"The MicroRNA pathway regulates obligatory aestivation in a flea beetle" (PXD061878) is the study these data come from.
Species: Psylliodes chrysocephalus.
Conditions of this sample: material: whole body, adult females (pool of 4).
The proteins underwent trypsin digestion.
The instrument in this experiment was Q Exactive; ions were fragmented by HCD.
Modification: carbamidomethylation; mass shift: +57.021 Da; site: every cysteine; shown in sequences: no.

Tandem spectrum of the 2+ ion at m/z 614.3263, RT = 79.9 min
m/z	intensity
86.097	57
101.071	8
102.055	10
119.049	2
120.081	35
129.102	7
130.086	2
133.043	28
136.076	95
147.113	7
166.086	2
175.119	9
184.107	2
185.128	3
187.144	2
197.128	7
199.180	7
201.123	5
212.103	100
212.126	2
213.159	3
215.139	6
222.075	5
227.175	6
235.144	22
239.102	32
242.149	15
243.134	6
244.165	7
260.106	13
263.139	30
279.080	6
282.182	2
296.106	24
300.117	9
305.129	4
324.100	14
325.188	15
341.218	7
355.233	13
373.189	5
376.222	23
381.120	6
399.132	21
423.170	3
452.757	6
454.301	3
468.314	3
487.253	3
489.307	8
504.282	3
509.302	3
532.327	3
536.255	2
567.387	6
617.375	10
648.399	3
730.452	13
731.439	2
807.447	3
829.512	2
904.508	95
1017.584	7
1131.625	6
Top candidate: YVLIQLVCYG (99%)
Mods: only the fixed ones
Bonds covered: 6 of 9
Protein: Annexin (PSYICH_LOCUS8750, A0A9P0GAD9)
Location: 316-325
Protein's organism: Psylliodes chrysocephalus
Observed mass: 1226.638 Da
Order not shown by the fragments: Y1-V2, Q5-L6, Y9-G10
Annotation: y2 (239.102), y3 (399.132), b2 (263.139), b3 (376.222), b4 (489.307), b6 (730.452), b7 (829.512), y3-18 (381.120), a2 (235.144), int. QLV (341.218), int. LIQ (355.233), int. LVC (373.189), int. VCY (423.170), int. VLIQ (454.301), int. LIQL (468.314), int. LVCY (536.255), imm(L/I) (86.097), imm(Q) (101.071), imm(C(cam)) (133.043), imm(Y) (136.076)